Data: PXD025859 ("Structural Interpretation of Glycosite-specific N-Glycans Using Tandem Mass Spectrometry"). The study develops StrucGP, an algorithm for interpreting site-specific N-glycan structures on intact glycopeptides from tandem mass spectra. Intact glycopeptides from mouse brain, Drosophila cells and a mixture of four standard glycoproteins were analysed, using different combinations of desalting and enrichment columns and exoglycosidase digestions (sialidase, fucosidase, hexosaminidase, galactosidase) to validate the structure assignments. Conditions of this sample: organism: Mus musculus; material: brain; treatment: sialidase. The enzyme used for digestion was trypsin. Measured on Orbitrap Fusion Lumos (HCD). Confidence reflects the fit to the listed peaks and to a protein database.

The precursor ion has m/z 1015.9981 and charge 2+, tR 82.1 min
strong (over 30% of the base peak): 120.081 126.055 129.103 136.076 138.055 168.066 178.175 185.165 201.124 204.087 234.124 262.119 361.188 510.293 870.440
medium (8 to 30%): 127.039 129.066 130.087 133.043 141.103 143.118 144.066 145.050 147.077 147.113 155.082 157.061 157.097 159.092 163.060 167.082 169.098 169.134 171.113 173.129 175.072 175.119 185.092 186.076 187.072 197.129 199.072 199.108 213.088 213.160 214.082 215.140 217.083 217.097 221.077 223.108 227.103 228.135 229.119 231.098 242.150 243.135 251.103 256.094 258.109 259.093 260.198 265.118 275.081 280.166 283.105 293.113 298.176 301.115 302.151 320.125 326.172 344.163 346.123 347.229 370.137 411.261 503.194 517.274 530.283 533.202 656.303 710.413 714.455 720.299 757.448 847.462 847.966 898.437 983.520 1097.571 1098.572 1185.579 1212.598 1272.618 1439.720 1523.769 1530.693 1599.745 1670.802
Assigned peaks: immonium F (120.08); y1-H2O+ (129.10); y1-NH3+ (130.09); immonium C(cam) (133.04); immonium Y (136.08); y1+ (147.11); int(GGL) (228.14); a2+ (234.12); y2+ (260.20); b2+ (262.12); int(C[+57.0215]GG) (275.08); b3-NH3+ (344.16); y3+ (347.23); b3+ (361.19); int(DNIC[+57.0215]) (503.19); y4+ (510.29); y6+ (710.41); y7+ (870.44); y8+ (983.52); y9+ (1097.57); y9+ M+1 (1098.57); y10+ (1212.60); y13+ (1439.72); y14+ (1599.75); y15+ (1670.80)
Assignment: NFVAC[+57.0215]GGLDNIC[+57.0215]SIYSLK
Probability: 99%
Formula: C88H139N23O28S2 | Monoisotopic mass: 2029.9601 Da | Termini: one end was not made by the enzyme